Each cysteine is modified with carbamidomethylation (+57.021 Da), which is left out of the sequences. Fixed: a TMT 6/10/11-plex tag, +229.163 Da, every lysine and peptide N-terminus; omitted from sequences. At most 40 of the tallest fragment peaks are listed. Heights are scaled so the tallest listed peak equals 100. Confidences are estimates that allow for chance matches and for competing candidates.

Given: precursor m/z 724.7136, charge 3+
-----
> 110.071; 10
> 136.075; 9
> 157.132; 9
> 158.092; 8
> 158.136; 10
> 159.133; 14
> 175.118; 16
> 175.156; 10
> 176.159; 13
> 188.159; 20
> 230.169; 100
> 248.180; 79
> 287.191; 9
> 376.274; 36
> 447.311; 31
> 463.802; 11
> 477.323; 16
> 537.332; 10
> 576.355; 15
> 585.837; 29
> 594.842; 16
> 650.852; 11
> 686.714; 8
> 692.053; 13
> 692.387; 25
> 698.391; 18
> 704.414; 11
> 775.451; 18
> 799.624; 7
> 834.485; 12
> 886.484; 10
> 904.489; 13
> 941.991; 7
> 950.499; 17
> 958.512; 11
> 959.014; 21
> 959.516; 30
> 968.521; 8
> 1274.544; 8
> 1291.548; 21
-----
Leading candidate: KRNS[Phospho]EDEAQEAK
Reliability: confident, 99%
Theoretical neutral mass: 2171.1192 Da | Share of listed intensity explained: 42% | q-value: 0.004 | Taxon: Homo sapiens | Precursor neutral mass: 2171.119 Da | Stretches of unproven order: K1-D6
Interpreted peaks:
* 230.169 = cleaved tag
* 376.274 = y1
* 447.311 = y2
* 463.802 = b4-98^2+
* 576.355 = y3
* 585.837 = b6-98^2+
* 692.053 = parent-98^3+
* 692.387 = parent-98^3+ 13C
* 704.414 = y4
* 775.451 = y5
* 886.484 = y6-18
* 904.489 = y6

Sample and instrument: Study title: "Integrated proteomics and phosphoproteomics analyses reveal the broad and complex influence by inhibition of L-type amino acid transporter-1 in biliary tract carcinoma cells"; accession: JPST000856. Taxonomy: Homo sapiens. The enzyme used for digestion was trypsin. Which instrument? Q Exactive.